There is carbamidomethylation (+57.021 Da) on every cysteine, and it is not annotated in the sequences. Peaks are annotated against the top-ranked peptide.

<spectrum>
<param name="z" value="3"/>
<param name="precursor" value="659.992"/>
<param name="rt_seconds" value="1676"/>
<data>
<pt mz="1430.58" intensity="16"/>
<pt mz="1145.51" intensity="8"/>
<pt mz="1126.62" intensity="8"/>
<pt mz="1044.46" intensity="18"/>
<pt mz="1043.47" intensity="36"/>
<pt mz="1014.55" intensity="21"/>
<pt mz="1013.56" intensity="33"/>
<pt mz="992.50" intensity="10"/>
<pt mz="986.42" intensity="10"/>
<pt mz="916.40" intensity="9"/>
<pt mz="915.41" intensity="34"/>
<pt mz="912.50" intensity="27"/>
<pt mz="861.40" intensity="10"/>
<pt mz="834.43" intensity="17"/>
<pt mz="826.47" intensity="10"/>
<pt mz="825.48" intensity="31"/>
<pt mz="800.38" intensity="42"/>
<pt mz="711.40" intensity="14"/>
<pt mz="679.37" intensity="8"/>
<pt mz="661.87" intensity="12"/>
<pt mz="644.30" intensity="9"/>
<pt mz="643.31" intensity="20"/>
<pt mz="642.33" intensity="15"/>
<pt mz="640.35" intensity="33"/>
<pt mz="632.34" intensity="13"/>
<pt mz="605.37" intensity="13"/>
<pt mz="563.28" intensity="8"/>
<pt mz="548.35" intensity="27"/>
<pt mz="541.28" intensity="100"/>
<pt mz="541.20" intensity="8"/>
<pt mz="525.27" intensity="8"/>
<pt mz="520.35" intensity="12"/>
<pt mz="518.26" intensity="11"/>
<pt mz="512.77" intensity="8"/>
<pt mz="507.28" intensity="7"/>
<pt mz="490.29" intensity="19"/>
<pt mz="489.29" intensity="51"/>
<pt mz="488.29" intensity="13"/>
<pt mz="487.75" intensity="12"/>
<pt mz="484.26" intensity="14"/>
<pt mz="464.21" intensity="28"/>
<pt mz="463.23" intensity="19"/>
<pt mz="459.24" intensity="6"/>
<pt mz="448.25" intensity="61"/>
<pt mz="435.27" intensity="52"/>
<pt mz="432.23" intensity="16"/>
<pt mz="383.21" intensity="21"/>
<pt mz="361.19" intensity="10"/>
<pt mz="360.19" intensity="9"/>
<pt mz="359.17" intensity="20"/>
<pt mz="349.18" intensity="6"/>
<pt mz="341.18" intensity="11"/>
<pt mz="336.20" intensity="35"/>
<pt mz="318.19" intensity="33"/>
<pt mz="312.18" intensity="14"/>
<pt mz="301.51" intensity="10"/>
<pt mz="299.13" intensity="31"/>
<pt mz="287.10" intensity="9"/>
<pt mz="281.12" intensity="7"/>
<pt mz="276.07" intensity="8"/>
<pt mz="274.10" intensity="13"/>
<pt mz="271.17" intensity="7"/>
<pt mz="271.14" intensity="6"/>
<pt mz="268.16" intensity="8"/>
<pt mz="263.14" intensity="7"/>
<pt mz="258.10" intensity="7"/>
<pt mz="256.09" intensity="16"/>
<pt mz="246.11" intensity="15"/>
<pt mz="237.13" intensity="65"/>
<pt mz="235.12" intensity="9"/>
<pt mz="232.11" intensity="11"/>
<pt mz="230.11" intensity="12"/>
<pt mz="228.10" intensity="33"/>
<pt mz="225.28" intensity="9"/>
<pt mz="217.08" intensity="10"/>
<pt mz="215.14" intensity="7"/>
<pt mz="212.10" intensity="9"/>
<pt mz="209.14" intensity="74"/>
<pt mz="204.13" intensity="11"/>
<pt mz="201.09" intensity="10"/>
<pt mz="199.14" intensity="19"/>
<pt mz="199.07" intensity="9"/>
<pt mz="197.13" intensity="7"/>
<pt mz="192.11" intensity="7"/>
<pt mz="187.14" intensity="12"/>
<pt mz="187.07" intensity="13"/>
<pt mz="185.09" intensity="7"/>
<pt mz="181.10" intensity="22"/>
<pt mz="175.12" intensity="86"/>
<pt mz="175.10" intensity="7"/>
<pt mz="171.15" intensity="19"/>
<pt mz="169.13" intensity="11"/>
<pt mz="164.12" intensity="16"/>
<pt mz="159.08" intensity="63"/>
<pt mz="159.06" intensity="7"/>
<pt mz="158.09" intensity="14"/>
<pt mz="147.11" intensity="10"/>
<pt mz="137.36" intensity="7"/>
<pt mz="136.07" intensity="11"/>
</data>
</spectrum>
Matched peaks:
y(1) +R	175.12
y(2) +H	312.18
y(3) +A	383.21
y(3)++	192.11
y(4) +T	484.26
y(5) +G	541.28
y(6) +V	640.35
y(7) +C	800.38
y(8) +D	915.41
y(10) +GA	1043.47
y(15)	1430.58
b(2) +HV	237.13
b(3) +V	336.20
b(4) +V	435.27
b(5) +I	548.35
b(6) +G	605.37
b(9) +GGD	834.43
b(11) +TG	992.50
y(1)-NH3	158.09
b(3)-H2O	318.19
b(10)-H2O++	459.24
b(11)-H2O++	487.75
a(2)	209.14
TG internal	159.08
VV-CO internal	171.15
AD internal	187.07
DT-H2O internal	199.07
VV internal	199.14
TGA-H2O internal	212.10
DT internal	217.08
TGA internal	230.11
GDT-H2O internal	256.09
GDT internal	274.10
DC internal	276.07
GGGD internal	287.10
Suggested sequence: HVVVIGGGDTGADCVGTAHR 99%
Mods: only the fixed ones
Elemental formula: C81H132N28O28S
Theoretical neutral mass: 1976.9487 Da
Species: Streptomyces peucetius

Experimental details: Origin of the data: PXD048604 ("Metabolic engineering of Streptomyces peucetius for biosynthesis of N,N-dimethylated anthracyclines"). Species of origin: Streptomyces peucetius subsp. caesius. Proteins were digested with trypsin. How were the spectra acquired? On Q Exactive HF, using HCD.